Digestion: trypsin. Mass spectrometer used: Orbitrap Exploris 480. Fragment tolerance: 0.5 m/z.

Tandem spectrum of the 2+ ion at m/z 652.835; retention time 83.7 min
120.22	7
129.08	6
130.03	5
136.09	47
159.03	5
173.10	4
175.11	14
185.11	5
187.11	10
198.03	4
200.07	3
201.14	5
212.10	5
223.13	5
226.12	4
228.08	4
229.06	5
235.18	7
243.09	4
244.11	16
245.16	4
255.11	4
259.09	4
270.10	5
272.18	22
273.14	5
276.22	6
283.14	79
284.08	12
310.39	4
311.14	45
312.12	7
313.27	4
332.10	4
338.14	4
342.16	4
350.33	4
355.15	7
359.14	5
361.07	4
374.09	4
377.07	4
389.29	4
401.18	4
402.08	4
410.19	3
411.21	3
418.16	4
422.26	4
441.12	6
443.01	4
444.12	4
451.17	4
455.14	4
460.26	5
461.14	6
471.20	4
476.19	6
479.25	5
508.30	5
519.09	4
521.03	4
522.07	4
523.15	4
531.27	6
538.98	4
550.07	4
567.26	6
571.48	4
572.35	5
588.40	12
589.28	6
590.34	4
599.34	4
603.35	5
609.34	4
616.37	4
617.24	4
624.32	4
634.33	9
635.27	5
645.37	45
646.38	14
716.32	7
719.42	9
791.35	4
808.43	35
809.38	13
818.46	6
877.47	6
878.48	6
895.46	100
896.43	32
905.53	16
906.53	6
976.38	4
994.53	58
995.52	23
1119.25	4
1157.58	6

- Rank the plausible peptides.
  FYVSYGGAALTR (prob. 99%)

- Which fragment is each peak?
  136.09 -> Imm-Y, 175.11 -> y1+, 259.09 -> y2-NH3+, 276.22 -> y2+, 283.14 -> a2+, 311.14 -> b2+, 389.29 -> y3+, 410.19 -> b3+, 460.26 -> y4+, 479.25 -> b4-H2O+, 531.27 -> y5+, 588.40 -> y6+, 645.37 -> y7+, 646.38 -> y7+ isotope, 808.43 -> y8+, 809.38 -> y8+ isotope, 877.47 -> y9-H2O+, 878.48 -> y9-NH3+, 895.46 -> y9+, 896.43 -> y9+ isotope, 994.53 -> y10+, 995.52 -> y10+ isotope, 1157.58 -> y11+

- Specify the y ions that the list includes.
  y1, y2, y3, y4, y5, y6, y7, y8, y9, y10 and y11.

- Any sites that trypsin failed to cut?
  No, none.